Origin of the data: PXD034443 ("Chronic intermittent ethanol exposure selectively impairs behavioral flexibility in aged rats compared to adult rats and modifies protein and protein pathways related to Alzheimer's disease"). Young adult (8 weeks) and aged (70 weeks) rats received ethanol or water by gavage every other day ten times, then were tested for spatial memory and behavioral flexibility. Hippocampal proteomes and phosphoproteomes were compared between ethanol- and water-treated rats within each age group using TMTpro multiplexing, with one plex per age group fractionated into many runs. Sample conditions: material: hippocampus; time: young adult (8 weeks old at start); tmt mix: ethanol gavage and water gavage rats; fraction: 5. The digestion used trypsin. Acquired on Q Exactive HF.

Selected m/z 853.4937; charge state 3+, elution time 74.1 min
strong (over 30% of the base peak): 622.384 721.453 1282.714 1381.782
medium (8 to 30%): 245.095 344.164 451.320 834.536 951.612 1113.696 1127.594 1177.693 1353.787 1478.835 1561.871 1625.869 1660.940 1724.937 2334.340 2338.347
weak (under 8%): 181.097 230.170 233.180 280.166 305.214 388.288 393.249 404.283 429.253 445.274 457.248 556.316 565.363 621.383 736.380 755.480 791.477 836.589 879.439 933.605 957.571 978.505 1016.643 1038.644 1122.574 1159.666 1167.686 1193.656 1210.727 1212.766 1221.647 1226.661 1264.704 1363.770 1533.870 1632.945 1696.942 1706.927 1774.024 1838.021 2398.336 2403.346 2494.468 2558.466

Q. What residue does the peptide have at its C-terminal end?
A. K (lysine).

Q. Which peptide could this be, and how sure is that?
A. (tmtpro)-VK(tmtpro)DSEDVPM(ox)VLVGNK(tmtpro) (prob. 0.99)

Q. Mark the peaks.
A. 451.320 (y1); 565.363 (y2); 622.384 (y3); 721.453 (y4); 834.536 (y5); 933.605 (y6); 1177.693 (y8); 404.283 (b1); 836.589 (b2); 951.612 (b3); 1038.644 (b4); 1167.686 (b5); 1282.714 (b6); 1381.782 (b7); 1478.835 (b8); 1625.869 (b9); 1724.937 (b10); 1838.021 (b11); 1016.643 (y7-CH4SO); 1113.696 (y8-CH4SO); 1212.766 (y9-CH4SO); 1264.704 (b6-H2O); 1363.770 (b7-H2O); 1561.871 (b9-CH4SO); 1660.940 (b10-CH4SO); 1706.927 (b10-H2O); 1774.024 (b11-CH4SO); 1353.787 (a7); 1696.942 (a10); 2558.466 (precursor); 245.095 (internal-PM(ox)); 344.164 (internal-VPM(ox)); 457.248 (internal-PM(ox)VL); 556.316 (internal-PM(ox)VLV); 305.214 (intact tag)

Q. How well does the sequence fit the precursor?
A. Calculation gives m/z 853.4942, hence an error of -0.6 ppm.